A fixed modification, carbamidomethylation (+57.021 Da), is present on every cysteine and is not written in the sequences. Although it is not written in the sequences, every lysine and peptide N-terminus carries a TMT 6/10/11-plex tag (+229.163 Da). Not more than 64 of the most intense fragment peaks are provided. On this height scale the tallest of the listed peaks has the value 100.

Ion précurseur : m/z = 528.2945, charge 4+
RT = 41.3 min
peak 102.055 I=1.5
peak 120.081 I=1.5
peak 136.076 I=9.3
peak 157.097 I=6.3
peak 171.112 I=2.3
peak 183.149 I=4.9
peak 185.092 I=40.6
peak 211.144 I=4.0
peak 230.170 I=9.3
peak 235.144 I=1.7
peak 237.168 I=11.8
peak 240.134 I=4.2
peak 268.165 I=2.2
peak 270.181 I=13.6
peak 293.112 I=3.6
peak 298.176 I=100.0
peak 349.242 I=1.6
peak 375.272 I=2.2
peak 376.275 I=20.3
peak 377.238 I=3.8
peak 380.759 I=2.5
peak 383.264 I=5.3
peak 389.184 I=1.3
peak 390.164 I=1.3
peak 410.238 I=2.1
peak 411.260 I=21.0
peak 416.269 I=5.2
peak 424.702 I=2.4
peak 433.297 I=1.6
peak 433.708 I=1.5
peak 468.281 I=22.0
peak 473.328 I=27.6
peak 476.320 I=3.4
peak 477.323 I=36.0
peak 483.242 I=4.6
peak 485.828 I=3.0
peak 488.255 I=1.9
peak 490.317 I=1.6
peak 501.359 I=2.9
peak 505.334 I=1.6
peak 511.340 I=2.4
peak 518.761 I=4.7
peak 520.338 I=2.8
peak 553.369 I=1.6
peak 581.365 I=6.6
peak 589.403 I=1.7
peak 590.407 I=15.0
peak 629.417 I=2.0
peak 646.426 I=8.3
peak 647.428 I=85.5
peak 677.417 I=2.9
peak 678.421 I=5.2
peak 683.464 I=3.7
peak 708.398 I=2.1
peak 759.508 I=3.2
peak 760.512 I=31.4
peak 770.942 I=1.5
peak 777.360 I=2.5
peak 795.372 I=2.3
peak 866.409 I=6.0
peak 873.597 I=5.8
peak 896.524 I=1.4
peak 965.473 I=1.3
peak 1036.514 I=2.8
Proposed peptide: EEYGSAVAVYEPLPK (90%)
Elemental formula: C92[13C]8H154N18[15N]2O29; Theoretical neutral mass: 2109.1400 Da; Share of listed intensity explained: 17%
Fragment matches:
ion	m/z
y1	376.275
y2	473.328
y2++	237.168
y4	683.464
b2	488.255
b5	795.372
b6	866.409
b7	965.473
b8	1036.514
b5-H2O	777.360
Imm-E	102.055
Imm-Y	136.076
cleaved tag	230.170

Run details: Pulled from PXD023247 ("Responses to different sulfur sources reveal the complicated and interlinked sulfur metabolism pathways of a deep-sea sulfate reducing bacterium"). In terms of species, the sample is from Oceanidesulfovibrio marinus. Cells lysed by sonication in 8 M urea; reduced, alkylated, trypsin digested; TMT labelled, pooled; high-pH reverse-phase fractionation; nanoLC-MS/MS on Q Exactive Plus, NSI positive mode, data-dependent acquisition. The sample: run type: fraction series; strain: CS1; material: cells. Enzyme used for proteolysis: trypsin. Acquired on Q Exactive Plus with HCD.